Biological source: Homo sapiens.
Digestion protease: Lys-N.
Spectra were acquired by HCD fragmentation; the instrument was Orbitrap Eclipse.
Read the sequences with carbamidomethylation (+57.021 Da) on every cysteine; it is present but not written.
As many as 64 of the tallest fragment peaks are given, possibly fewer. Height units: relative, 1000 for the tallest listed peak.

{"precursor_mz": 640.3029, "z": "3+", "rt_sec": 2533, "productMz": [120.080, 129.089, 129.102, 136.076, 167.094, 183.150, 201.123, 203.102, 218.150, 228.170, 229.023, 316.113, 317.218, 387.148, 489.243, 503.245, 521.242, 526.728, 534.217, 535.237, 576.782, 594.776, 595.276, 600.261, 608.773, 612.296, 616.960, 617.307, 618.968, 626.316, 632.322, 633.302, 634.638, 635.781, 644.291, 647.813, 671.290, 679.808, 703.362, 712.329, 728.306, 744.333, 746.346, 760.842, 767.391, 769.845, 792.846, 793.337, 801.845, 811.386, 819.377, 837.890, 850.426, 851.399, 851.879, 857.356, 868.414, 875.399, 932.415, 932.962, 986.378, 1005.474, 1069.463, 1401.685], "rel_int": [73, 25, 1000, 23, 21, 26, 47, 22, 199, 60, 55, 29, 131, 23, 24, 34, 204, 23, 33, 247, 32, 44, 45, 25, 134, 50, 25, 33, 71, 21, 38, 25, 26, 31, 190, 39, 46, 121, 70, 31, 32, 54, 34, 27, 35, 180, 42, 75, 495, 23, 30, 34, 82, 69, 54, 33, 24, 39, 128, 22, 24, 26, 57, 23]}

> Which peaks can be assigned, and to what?
218.150 y2
317.218 y3
632.322 y6
703.362 y7
850.426 y8
1401.685 y13
617.307 b6
746.346 b7
875.399 b8
932.415 b9
1069.463 b10
535.237 b10(2+)
608.773 b11(2+)
644.291 b12(2+)
679.808 b13(2+)
744.333 b14(2+)
801.845 b15(2+)
201.123 y2-NH3
868.414 b9-CH4SO
1005.474 b10-CH4SO
526.728 b10-NH3(2+)
600.261 b11-NH3(2+)
635.781 b12-NH3(2+)
671.290 b13-NH3(2+)
792.846 b15-H2O(2+)
793.337 b15-NH3(2+)
618.968 precursor-CH4SO(3+)
634.638 precursor-NH3(3+)
228.170 int. VK
316.113 int. EEG
387.148 int. AAED
120.080 immonium F

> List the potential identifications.
KGNAM[Oxidation]VEEGHFAAEDVKA, 99%